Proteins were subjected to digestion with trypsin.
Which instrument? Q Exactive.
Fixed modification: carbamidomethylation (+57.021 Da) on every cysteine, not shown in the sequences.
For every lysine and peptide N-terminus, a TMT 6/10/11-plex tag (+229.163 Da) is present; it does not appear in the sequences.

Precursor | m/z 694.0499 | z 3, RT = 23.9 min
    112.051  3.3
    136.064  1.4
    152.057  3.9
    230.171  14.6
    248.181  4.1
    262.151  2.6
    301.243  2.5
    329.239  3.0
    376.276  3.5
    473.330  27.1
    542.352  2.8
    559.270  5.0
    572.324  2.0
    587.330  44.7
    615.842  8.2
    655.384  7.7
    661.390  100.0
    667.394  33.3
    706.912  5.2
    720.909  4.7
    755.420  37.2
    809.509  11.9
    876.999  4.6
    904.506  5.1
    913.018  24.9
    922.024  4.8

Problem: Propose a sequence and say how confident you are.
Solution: VNEEKDGPIS[Phospho]PK [near certain]

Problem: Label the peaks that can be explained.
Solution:
ion	m/z
y1	376.276
y2	473.330
b1	329.239
b3	572.324
b6^2	587.330
b7^2	615.842
b9^2	720.909
y3-H3PO4	542.352
y6-H3PO4	809.509
b10-H3PO4^2	755.420
a1	301.243
precursor-H3PO4^3	661.390
whole tag	230.171

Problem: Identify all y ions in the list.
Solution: y1 and y2.

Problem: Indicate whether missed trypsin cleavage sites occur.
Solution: 1, located after K5.

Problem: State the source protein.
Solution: PH-interacting protein (PHIP, Q8WWQ0), residues 902 to 913.